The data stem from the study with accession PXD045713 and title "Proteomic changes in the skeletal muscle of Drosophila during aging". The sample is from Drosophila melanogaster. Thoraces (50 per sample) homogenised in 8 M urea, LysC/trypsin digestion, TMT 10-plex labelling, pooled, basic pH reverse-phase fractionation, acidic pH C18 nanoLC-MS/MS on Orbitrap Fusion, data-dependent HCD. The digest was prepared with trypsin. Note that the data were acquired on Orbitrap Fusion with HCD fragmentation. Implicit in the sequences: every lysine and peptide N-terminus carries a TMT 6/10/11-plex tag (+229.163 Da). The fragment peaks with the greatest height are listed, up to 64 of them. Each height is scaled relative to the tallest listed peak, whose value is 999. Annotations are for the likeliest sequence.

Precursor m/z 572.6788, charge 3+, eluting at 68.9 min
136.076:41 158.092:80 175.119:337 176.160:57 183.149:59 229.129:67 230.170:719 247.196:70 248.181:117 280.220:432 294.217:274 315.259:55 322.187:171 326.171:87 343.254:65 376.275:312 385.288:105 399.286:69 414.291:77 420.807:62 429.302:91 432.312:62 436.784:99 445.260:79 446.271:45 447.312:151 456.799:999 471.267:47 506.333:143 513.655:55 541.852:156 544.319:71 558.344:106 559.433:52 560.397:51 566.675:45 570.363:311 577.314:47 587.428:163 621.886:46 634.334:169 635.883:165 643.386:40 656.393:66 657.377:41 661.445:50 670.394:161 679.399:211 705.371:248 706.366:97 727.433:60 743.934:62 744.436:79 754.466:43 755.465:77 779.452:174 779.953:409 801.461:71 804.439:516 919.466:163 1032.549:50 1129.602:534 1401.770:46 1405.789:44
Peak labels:
- 175.12: y(1)
- 446.27: y(4)
- 577.31: y(5)
- 634.33: y(6)
- 705.37: y(7)
- 804.44: y(8)
- 919.47: y(9)
- 1032.55: y(10)
- 1129.60: y(11)
- 587.43: b(1)
- 294.22: b(1)^2
- 399.29: b(3)^2
- 456.80: b(4)^2
- 506.33: b(5)^2
- 541.85: b(6)^2
- 570.36: b(7)^2
- 635.88: b(8)^2
- 679.40: b(9)^2
- 158.09: y(1)-17
- 229.13: y(2)-17
- 670.39: b(9)-18^2
- 727.43: b(10)-17^2
- 559.43: a(1)
- 566.68: prec-18^3
- 326.17: int. PLD
- 230.17: cleaved tag
Assignment: KPLDVAGMSLAR (0.99)
Molecular formula: C70[13C]8H136N18[15N]2O20S; Calculated monoisotopic mass: 1715.0170 Da; Mass error: -1.4 ppm; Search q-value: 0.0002; Species: Drosophila melanogaster; Residues the ladder does not order: L10-A11